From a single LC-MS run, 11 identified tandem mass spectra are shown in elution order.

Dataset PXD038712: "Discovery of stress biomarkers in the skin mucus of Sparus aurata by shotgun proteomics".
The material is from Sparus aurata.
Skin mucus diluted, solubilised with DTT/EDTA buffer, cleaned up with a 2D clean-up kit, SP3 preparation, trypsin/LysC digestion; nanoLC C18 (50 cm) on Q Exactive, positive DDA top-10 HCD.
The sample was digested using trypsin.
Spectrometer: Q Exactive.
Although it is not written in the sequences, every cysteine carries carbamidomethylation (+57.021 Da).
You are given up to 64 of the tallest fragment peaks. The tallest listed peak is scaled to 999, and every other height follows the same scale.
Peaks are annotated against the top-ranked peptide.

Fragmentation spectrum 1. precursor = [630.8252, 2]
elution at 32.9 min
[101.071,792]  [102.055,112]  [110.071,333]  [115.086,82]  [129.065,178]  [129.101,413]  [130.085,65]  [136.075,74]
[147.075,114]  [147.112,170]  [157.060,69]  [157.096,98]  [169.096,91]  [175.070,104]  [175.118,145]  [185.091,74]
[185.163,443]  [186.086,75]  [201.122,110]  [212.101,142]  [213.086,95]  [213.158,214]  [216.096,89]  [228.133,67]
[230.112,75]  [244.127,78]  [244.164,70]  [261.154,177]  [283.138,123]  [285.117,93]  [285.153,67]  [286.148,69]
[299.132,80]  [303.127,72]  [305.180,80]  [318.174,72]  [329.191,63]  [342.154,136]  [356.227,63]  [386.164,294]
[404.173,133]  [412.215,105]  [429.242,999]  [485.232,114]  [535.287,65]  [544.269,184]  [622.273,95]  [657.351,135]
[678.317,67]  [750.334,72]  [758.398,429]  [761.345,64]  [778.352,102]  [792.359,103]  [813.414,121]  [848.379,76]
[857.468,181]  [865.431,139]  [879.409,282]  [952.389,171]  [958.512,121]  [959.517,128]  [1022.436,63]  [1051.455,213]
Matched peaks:
| m/z | ion |
|---|---|
| 147.112 | y1 |
| 261.154 | y2 |
| 429.242 | y4 |
| 544.269 | y5 |
| 657.351 | y6 |
| 758.398 | y7 |
| 857.468 | y8 |
| 958.512 | y9 |
| 175.070 | b2 |
| 303.127 | b3 |
| 404.173 | b4 |
| 129.101 | y1-H2O |
| 130.085 | y1-NH3 |
| 244.127 | y2-NH3 |
| 412.215 | y4-NH3 |
| 157.060 | b2-H2O |
| 285.117 | b3-H2O |
| 386.164 | b4-H2O |
| 485.232 | b5-H2O |
| 147.075 | a2 |
| 283.138 | internal PAN |
| 101.071 | immonium Q |
| 959.517 | y9 isotope |
Assignment: SSQTVTLDPANK, high
Matched intensity: 51%
Bond coverage: 9 of 11

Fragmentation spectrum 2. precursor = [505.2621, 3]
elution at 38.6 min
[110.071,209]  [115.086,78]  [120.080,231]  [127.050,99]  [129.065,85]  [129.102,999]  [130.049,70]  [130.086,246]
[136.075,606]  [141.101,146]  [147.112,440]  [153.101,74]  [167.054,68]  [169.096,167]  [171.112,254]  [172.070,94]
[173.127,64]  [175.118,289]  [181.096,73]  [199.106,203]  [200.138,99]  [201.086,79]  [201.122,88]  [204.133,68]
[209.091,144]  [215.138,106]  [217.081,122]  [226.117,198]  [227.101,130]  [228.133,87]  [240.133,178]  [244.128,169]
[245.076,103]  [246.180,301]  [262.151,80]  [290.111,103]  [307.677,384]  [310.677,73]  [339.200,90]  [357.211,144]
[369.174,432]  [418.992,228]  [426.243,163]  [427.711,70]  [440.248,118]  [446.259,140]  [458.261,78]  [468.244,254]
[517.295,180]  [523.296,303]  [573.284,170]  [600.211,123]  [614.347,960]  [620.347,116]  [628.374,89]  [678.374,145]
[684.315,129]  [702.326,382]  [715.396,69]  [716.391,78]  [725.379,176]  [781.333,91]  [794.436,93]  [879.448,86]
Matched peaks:
| m/z | ion |
|---|---|
| 147.112 | y1 |
| 246.180 | y2 |
| 446.259 | y4 |
| 517.295 | y5 |
| 614.347 | y6 |
| 307.677 | y6(2+) |
| 715.396 | y7 |
| 244.128 | b2 |
| 357.211 | b3 |
| 458.261 | b4 |
| 573.284 | b5 |
| 702.326 | b6 |
| 129.102 | y1-H2O |
| 130.086 | y1-NH3 |
| 794.436 | y8-H2O |
| 226.117 | b2-H2O |
| 227.101 | b2-NH3 |
| 339.200 | b3-H2O |
| 440.248 | b4-H2O |
| 684.315 | b6-H2O |
| 240.133 | internal PAA |
| 369.174 | internal PAAE |
| 468.244 | internal PAAEV |
Assignment: DKLTDEPTPAAEVK, high
Matched intensity: 53%
Bond coverage: 11 of 13

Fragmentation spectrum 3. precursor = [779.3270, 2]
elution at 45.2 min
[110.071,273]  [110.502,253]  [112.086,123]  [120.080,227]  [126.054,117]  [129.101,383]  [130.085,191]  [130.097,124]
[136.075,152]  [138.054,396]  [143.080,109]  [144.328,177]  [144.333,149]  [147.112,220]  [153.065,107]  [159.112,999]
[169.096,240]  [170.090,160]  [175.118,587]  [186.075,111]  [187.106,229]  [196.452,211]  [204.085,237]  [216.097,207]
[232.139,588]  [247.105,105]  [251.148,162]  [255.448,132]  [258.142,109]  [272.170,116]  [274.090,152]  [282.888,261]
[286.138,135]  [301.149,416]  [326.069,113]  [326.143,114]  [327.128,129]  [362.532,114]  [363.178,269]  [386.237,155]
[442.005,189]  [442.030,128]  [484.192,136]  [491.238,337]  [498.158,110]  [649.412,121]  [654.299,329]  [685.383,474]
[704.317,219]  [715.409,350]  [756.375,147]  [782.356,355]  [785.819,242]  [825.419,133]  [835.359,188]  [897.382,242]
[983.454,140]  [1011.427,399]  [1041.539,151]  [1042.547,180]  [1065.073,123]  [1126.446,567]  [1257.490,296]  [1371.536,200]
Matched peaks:
| m/z | ion |
|---|---|
| 175.118 | y1 |
| 232.139 | y2 |
| 363.178 | y3 |
| 491.238 | y4 |
| 654.299 | y5 |
| 782.356 | y6 |
| 897.382 | y7 |
| 1011.427 | y8 |
| 1126.446 | y9 |
| 1257.490 | y10 |
| 1371.536 | y11 |
| 187.106 | b2 |
| 301.149 | b3 |
| 169.096 | b2-H2O |
| 159.112 | a2 |
| 112.086 | immonium R-NH3 |
| 136.075 | immonium Y |
Assignment: SVNMDNDQYQMGR, high
Matched intensity: 43%
Bond coverage: 11 of 12

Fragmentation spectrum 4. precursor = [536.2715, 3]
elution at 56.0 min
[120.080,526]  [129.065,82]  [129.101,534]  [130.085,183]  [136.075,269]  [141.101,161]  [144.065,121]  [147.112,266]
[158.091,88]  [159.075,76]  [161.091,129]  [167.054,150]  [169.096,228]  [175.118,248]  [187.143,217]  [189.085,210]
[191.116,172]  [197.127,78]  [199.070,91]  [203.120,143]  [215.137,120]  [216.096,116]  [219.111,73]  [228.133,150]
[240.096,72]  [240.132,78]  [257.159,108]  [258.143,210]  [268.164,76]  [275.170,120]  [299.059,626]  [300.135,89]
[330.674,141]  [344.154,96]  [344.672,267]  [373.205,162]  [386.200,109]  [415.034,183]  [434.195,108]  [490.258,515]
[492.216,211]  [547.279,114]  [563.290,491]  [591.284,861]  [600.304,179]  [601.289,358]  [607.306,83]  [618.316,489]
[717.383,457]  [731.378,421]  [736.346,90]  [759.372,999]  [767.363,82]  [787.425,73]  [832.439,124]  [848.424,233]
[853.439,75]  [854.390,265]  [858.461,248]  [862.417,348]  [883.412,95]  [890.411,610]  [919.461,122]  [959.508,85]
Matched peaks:
| m/z | ion |
|---|---|
| 147.112 | y1 |
| 275.170 | y2 |
| 490.258 | y4 |
| 618.316 | y5 |
| 717.383 | y6 |
| 848.424 | y7 |
| 919.461 | y8 |
| 492.216 | b4 |
| 591.284 | b5 |
| 344.672 | b6(2+) |
| 759.372 | b7 |
| 890.411 | b8 |
| 129.101 | y1-H2O |
| 130.085 | y1-NH3 |
| 257.159 | y2-H2O |
| 258.143 | y2-NH3 |
| 386.200 | y3-NH3 |
| 600.304 | y5-H2O |
| 601.289 | y5-NH3 |
| 563.290 | a5 |
| 731.378 | a7 |
| 862.417 | a8 |
| 141.101 | internal PA-CO |
| 169.096 | internal PA |
| 197.127 | internal VP |
| 216.096 | internal QS |
| 228.133 | internal VQ |
| 268.164 | internal VPA |
| 300.135 | internal PAM |
| 344.154 | internal QSQ |
| 136.075 | immonium Y |
Assignment: DRYGVPAMVQSQQK, high
Matched intensity: 64%
Bond coverage: 9 of 13

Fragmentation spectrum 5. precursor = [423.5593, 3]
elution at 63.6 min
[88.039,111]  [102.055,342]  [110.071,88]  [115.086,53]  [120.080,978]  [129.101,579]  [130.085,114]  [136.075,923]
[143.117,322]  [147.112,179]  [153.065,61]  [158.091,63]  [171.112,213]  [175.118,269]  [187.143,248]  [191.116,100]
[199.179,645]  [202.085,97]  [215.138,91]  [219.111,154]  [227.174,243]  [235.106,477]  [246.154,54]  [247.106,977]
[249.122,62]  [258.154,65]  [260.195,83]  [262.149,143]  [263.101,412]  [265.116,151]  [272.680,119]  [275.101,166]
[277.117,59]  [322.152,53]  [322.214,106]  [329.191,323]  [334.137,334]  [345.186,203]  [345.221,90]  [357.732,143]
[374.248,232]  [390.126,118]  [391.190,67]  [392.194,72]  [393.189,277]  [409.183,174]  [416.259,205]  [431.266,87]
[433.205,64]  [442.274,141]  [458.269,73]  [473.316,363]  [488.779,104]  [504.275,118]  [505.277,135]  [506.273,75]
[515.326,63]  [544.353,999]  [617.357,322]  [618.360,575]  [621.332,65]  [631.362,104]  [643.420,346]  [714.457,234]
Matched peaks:
| m/z | ion |
|---|---|
| 147.112 | y1 |
| 374.248 | y3 |
| 473.316 | y4 |
| 544.353 | y5 |
| 272.680 | y5(2+) |
| 643.420 | y6 |
| 322.214 | y6(2+) |
| 714.457 | y7 |
| 357.732 | y7(2+) |
| 431.266 | y8(2+) |
| 488.779 | y9(2+) |
| 129.101 | y1-H2O |
| 130.085 | y1-NH3 |
| 275.101 | b2-H2O |
| 390.126 | b3-H2O |
| 102.055 | a1 |
| 265.116 | a2 |
| 334.137 | internal DFA |
| 433.205 | internal DFAV |
| 88.039 | immonium D |
| 120.080 | immonium F |
| 136.075 | immonium Y |
Assignment: EYDFAVAVARK, high
Matched intensity: 46%
Bond coverage: 8 of 10

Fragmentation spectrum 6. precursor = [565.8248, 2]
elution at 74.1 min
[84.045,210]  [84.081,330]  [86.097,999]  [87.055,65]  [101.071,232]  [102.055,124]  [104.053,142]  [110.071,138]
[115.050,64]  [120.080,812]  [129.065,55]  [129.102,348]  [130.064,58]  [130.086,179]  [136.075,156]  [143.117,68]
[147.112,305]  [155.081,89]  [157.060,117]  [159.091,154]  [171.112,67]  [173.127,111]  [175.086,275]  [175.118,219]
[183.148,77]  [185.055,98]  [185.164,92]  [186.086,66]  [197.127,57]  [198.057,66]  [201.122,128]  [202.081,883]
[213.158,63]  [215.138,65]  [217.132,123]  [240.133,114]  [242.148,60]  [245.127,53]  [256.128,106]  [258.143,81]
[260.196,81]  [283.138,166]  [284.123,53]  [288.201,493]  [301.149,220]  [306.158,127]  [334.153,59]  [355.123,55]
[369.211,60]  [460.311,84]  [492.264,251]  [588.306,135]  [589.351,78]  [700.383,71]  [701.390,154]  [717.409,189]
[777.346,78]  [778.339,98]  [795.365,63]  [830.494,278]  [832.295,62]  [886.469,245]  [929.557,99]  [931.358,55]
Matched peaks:
| m/z | ion |
|---|---|
| 147.112 | y1 |
| 260.196 | y2 |
| 460.311 | y4 |
| 589.351 | y5 |
| 717.409 | y6 |
| 830.494 | y7 |
| 929.557 | y8 |
| 202.081 | b2 |
| 301.149 | b3 |
| 129.102 | y1-H2O |
| 130.086 | y1-NH3 |
| 700.383 | y6-NH3 |
| 185.055 | b2-NH3 |
| 283.138 | b3-H2O |
| 284.123 | b3-NH3 |
| 84.045 | immonium E-H2O |
| 84.081 | immonium K-NH3 |
| 86.097 | immonium L/I |
| 87.055 | immonium N |
| 101.071 | immonium Q |
| 102.055 | immonium E |
Assignment: SNVLQESLIK, high
Matched intensity: 48%
Bond coverage: 7 of 9

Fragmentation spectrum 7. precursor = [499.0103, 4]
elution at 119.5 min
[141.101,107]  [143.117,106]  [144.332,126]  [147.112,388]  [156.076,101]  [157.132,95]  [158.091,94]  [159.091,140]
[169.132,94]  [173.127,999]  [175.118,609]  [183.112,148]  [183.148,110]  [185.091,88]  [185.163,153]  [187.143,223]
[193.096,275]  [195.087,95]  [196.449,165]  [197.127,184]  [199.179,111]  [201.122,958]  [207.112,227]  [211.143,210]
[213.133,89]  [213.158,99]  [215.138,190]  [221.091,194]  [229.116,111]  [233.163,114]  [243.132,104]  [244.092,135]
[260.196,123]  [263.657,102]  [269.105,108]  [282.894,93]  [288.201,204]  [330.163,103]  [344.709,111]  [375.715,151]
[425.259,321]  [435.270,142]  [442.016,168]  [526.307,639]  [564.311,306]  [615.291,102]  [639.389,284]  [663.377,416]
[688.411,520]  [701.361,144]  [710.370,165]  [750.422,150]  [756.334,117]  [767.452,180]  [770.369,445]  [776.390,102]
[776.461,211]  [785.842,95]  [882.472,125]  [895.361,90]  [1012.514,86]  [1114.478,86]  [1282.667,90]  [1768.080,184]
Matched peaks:
| m/z | ion |
|---|---|
| 175.118 | y1 |
| 288.201 | y2 |
| 425.259 | y3 |
| 213.133 | y3(2+) |
| 526.307 | y4 |
| 263.657 | y4(2+) |
| 639.389 | y5 |
| 767.452 | y6 |
| 882.472 | y7 |
| 1282.667 | y11 |
| 710.370 | y12(2+) |
| 201.122 | b2 |
| 158.091 | y1-NH3 |
| 750.422 | y6-NH3 |
| 375.715 | y6-NH3(2+) |
| 701.361 | y12-H2O(2+) |
| 183.112 | b2-H2O |
| 173.127 | a2 |
| 187.143 | internal TL-CO |
| 195.087 | internal HG |
| 197.127 | internal TL-H2O |
| 215.138 | internal TL |
| 243.132 | internal IE |
| 244.092 | internal DQ |
| 269.105 | internal MH |
| 330.163 | internal SIE |
Assignment: ISIEMHGTLEDQLTHLR, high
Matched intensity: 51%
Bond coverage: 10 of 16

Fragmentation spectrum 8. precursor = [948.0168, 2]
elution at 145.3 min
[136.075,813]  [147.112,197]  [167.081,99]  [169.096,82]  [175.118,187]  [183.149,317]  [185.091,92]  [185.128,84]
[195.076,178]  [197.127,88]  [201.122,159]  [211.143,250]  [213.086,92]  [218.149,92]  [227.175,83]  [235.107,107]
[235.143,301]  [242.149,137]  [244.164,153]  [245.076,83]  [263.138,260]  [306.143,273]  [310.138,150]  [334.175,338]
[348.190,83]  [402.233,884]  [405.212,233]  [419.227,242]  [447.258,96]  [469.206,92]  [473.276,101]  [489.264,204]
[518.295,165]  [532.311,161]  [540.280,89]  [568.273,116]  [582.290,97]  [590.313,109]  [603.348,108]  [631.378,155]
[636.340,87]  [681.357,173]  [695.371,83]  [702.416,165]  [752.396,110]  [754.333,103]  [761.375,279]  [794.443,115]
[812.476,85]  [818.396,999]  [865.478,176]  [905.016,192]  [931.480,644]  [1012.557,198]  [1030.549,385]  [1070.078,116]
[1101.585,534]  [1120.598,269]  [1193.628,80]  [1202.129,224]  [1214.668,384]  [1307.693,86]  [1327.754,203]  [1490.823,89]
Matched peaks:
| m/z | ion |
|---|---|
| 147.112 | y1 |
| 218.149 | y2 |
| 402.233 | y4 |
| 489.264 | y5 |
| 590.313 | y6 |
| 761.375 | y8 |
| 818.396 | y9 |
| 931.480 | y10 |
| 1030.549 | y11 |
| 1101.585 | y12 |
| 1214.668 | y13 |
| 1327.754 | y14 |
| 1490.823 | y15 |
| 263.138 | b2 |
| 334.175 | b3 |
| 405.212 | b4 |
| 568.273 | b5 |
| 681.357 | b6 |
| 794.443 | b7 |
| 865.478 | b8 |
| 201.122 | y2-NH3 |
| 235.143 | a2 |
| 540.280 | a5 |
| 167.081 | internal SP-H2O |
| 185.091 | internal SP |
| 185.128 | internal LA |
| 227.175 | internal LL |
| 235.107 | internal AY |
| 242.149 | internal VAA |
| 306.143 | internal AAY |
| 348.190 | internal AYL |
| 419.227 | internal AAYL |
| 136.075 | immonium Y |
Assignment: YVAAYLLAVLGGNTSPSAK, high
Matched intensity: 67%
Bond coverage: 15 of 18

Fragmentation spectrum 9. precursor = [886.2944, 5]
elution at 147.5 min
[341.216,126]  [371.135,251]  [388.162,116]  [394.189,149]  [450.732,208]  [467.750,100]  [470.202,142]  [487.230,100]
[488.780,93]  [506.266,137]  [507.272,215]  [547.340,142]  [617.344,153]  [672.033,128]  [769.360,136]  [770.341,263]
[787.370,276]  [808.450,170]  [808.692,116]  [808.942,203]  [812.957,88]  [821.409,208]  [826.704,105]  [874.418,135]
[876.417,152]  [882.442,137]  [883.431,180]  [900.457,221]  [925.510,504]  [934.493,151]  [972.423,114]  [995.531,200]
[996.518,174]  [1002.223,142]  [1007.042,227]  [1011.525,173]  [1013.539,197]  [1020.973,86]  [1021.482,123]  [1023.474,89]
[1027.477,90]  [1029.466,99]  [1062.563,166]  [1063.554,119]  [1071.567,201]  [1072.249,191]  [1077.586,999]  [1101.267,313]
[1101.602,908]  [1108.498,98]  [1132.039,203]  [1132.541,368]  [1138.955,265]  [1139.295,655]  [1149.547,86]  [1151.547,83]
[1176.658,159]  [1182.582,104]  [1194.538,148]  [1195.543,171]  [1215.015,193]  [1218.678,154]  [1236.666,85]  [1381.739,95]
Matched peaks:
| m/z | ion |
|---|---|
| 547.340 | y5 |
| 812.957 | y14(2+) |
| 925.510 | y16(2+) |
| 617.344 | y16(3+) |
| 1007.042 | y17(2+) |
| 1071.567 | y18(2+) |
| 1002.223 | y26(3+) |
| 1077.586 | y28(3+) |
| 1101.267 | y29(3+) |
| 1138.955 | y30(3+) |
| 1176.658 | y31(3+) |
| 388.162 | b3 |
| 487.230 | b4 |
| 787.370 | b7 |
| 900.457 | b8 |
| 1013.539 | b9 |
| 1062.563 | y18-H2O(2+) |
| 371.135 | b3-NH3 |
| 470.202 | b4-NH3 |
| 769.360 | b7-H2O |
| 770.341 | b7-NH3 |
| 882.442 | b8-H2O |
| 883.431 | b8-NH3 |
| 995.531 | b9-H2O |
| 996.518 | b9-NH3 |
| 341.216 | internal LQV |
| 1101.602 | y29(3+) isotope |
| 1139.295 | y30(3+) isotope |
Assignment: QMQVSNVLLLAPEGVRPLQVLEYPQFHQLALRPDSVLTK, fairly high
Matched intensity: 59%
Bond coverage: 13 of 38

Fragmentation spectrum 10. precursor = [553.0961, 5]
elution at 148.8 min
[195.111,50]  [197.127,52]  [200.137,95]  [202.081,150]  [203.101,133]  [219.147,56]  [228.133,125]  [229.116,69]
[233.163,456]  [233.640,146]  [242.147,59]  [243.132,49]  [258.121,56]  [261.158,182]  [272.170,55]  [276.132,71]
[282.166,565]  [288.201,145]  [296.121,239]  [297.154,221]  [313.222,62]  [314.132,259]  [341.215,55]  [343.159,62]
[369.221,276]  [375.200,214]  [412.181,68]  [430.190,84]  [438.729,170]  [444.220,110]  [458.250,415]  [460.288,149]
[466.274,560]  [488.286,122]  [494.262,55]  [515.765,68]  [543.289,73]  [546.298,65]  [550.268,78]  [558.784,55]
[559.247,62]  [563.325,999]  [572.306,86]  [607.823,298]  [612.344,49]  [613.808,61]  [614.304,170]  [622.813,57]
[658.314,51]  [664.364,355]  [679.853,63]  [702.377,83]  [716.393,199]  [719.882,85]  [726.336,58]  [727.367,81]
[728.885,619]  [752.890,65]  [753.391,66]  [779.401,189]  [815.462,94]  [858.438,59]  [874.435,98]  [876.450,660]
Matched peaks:
| m/z | ion |
|---|---|
| 272.170 | y2 |
| 369.221 | y3 |
| 466.274 | y4 |
| 233.640 | y4(2+) |
| 563.325 | y5 |
| 282.166 | y5(2+) |
| 779.401 | y7 |
| 876.450 | y8 |
| 438.729 | y8(2+) |
| 261.158 | b2 |
| 375.200 | b4 |
| 488.286 | b5 |
| 716.393 | b7 |
| 815.462 | b8 |
| 546.298 | y5-NH3 |
| 858.438 | y8-H2O |
| 233.163 | a2 |
| 460.288 | a5 |
| 195.111 | internal PP |
| 197.127 | internal VP |
| 200.137 | internal NI-CO |
| 202.081 | internal SN |
| 228.133 | internal NI |
| 229.116 | internal ID |
| 276.132 | internal QF |
| 296.121 | internal PSE-H2O |
| 297.154 | internal PAQ |
| 314.132 | internal PSE |
| 341.215 | internal IGGI |
| 343.159 | internal NID |
| 412.181 | internal DPAQ |
| 430.190 | internal SNID |
| 444.220 | internal PAQF |
| 543.289 | internal PAQFV |
Assignment: FIGGIIDVVSNIDPAQFVPSEPPPPR, fairly high
Matched intensity: 66%
Bond coverage: 11 of 25

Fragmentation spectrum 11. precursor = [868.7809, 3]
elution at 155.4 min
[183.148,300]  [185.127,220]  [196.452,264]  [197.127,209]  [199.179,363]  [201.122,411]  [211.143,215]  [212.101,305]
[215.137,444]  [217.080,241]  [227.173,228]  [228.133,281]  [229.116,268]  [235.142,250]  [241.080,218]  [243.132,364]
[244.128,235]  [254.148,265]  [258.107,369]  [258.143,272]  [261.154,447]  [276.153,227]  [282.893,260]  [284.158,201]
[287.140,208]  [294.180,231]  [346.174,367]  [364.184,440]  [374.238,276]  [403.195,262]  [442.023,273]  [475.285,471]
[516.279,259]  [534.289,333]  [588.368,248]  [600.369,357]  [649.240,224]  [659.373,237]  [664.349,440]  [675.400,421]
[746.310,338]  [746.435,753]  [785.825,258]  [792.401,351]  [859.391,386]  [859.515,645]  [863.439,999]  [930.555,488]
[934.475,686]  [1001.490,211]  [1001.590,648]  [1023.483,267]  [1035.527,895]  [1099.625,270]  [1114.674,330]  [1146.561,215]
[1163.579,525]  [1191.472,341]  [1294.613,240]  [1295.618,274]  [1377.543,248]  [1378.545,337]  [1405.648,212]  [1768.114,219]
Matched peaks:
| m/z | ion |
|---|---|
| 261.154 | y2 |
| 374.238 | y3 |
| 475.285 | y4 |
| 588.368 | y5 |
| 675.400 | y6 |
| 746.435 | y7 |
| 859.515 | y8 |
| 930.555 | y9 |
| 1001.590 | y10 |
| 1114.674 | y11 |
| 217.080 | b2 |
| 746.310 | b7 |
| 859.391 | b8 |
| 1191.472 | b11 |
| 1377.543 | b12 |
| 244.128 | y2-NH3 |
| 1378.545 | b12 isotope |
Assignment: TDICQGALGDCWLLAAIASLTLNK, high
Matched intensity: 31%
Bond coverage: 15 of 23